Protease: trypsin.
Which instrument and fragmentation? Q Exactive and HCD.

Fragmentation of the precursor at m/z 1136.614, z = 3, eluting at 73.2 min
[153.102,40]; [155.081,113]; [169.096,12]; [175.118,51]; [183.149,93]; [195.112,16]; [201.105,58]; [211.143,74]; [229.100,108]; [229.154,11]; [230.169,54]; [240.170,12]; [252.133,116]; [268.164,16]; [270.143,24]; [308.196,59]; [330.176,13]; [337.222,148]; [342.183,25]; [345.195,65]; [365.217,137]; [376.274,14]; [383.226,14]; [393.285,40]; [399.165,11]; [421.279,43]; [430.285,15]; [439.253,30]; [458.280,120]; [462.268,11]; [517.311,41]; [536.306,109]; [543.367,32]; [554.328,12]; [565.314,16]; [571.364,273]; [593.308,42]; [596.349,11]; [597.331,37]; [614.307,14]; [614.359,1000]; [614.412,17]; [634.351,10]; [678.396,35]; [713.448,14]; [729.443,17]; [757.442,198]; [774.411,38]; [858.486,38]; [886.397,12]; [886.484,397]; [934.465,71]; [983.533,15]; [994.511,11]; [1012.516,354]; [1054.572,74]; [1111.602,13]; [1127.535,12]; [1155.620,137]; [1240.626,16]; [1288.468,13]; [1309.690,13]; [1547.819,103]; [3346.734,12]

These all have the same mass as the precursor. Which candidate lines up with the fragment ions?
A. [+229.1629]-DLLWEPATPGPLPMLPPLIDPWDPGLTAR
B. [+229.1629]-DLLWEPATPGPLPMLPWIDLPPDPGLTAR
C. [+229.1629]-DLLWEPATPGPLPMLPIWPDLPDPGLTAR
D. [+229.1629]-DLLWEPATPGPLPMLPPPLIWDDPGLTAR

Result: A, [+229.1629]-DLLWEPATPGPLPMLPPLIDPWDPGLTAR. Match counts for b and y ions: 17 for A, 14 for B, 14 for C and 14 for D.

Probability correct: 99%
Peak annotations: y6 614.359, b5 886.484, y9 1012.516, b3 571.364, b4 757.442, b8 1155.620, internal-PGPL 365.217, b2 458.280, internal-PGP 252.133, internal-PG 155.081, internal-PPLID 536.306, internal-PM 229.100, y14 1547.819, internal-PL-CO 183.149, b7 1054.572, internal-PL 211.143, b1 345.195, internal-PLP 308.196, internal-PM-CO 201.105, intact tag 230.169, y1 175.118, internal-LPPL 421.279, internal-PGPLPM 593.308, y5 517.311, a5 858.486, y14²⁺ 774.411, y6-NH3 597.331, a3 543.367, internal-PLID 439.253, internal-LPM 342.183, internal-PAT 270.143, a4 729.443, internal-PP 195.112, internal-GPL 268.164, y11 1240.626, b6 983.533, a2 430.285, y3-NH3 330.176, b10 1309.690, y10 1127.535, internal-PA 169.096, y6-H2O 596.349, internal-PGPLP 462.268, internal-DPW 399.165, y9-H2O 994.511